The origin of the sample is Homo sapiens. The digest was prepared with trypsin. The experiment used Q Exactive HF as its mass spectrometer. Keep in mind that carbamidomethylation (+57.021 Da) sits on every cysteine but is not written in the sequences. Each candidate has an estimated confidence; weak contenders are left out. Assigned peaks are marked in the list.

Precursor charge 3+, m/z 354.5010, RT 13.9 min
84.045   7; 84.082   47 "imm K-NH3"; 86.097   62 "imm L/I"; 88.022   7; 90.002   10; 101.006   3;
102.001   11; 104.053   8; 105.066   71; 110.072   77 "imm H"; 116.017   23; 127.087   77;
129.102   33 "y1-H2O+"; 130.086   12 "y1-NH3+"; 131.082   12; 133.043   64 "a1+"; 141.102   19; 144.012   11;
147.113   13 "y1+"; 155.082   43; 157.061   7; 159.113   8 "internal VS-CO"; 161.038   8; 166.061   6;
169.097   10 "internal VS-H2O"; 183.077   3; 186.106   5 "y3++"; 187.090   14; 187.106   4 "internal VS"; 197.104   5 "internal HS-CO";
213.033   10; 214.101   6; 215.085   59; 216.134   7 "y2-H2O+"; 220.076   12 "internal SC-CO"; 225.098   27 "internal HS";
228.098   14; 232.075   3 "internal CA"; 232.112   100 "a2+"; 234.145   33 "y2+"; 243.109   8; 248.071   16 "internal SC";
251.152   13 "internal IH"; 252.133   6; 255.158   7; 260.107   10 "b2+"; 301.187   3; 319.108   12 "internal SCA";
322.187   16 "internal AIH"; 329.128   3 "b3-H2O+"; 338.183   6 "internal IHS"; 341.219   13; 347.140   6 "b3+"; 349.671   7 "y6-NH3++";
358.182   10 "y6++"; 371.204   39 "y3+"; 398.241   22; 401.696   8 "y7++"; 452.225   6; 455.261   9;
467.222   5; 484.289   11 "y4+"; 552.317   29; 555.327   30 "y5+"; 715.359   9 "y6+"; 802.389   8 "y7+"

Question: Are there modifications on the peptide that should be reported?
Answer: Nope.

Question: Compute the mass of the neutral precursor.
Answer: Take the m/z, subtract 1.00728, multiply what remains by 3, and you get 1060.481 Da.

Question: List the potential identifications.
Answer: CVSCAIHSK
Certainty: confident, 99%